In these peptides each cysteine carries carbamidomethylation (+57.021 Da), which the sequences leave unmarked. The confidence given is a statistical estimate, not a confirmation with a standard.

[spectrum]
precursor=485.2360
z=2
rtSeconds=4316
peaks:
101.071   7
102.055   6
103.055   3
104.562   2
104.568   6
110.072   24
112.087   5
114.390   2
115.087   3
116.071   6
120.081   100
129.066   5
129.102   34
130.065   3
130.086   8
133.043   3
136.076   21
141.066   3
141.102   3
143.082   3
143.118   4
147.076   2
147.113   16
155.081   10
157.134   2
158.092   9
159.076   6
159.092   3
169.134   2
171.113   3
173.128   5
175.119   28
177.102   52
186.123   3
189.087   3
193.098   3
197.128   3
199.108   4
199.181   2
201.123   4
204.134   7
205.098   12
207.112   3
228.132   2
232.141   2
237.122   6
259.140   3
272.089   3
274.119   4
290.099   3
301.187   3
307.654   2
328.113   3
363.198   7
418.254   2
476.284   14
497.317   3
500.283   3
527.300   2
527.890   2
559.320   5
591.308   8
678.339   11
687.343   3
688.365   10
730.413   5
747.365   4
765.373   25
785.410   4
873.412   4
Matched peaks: y1 +R (175.12), y3 +ST (363.20), y4 +L (476.28), y5 +D (591.31), y6 +S (678.34), y7 +S (765.37), b2 +GF (205.10), y1-NH3 (158.09), y2-NH3 (259.14), y7-H2O (747.37), b3-H2O (274.12), a2 (177.10), LS-CO internal (173.13), ST internal (189.09), LS internal (201.12), SSD-H2O internal (272.09), SSD internal (290.10), immonium R-NH3 (112.09), immonium F (120.08)
Best hit: GFSSDLSTR
Confidence: 0.99
Competing matches: n/a
Modifications: none | Elemental formula: C40H64N12O16 | Monoisotopic mass: 968.4563 Da | Share of listed intensity explained: 52% | Bonds covered: 6 of 8 | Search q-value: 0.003 | Protein: 2-oxoglutarate dehydrogenase E1 component (odhA, A0A0H3LU49) | Residues: 308-316 | Species: Bordetella bronchiseptica | Specificity: one end was not made by the enzyme | Order not shown by the fragments: G1-F2, S7-T8

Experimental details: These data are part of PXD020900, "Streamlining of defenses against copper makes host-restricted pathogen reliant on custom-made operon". Species sampled: Bordetella bronchiseptica. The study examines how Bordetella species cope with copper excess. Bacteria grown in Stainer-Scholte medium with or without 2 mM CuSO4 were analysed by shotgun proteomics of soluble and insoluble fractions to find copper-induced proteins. The peptides result from digestion with trypsin. Instrument of acquisition: Q Exactive.